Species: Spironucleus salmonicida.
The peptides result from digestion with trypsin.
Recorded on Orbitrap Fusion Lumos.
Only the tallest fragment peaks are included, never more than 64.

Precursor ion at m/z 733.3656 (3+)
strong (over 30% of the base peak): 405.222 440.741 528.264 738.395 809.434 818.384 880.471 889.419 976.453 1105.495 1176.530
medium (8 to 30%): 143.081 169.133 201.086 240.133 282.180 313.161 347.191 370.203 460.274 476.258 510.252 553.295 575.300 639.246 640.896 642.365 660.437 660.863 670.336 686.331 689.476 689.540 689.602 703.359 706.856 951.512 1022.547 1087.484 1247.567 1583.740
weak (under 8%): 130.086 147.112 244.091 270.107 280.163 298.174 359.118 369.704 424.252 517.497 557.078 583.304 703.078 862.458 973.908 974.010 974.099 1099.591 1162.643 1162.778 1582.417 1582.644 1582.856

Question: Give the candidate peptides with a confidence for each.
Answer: AAPVTTEPLAAAESADQDLAEK (99%)

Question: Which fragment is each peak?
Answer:
- y1, 147.11
- y3, 347.19
- y4, 460.27
- y5, 575.30
- y6, 703.36
- y7, 818.38
- y8, 889.42
- y9, 976.45
- y10, 1105.50
- y11, 1176.53
- y12, 1247.57
- b2, 143.08
- b3, 240.13
- b7, 670.34
- b9, 880.47
- b10, 951.51
- b11, 1022.55
- y1-NH3, 130.09
- y6-NH3, 686.33
- y10-H2O, 1087.48
- b9-H2O, 862.46
- internal-AE, 201.09
- internal-DQ, 244.09
- internal-PVT-H2O, 280.16
- internal-PLA, 282.18
- internal-PVT, 298.17
- internal-DQD, 359.12
- internal-PLAAA, 424.25
- internal-PVTTE, 528.26
- internal-PLAAAE, 553.30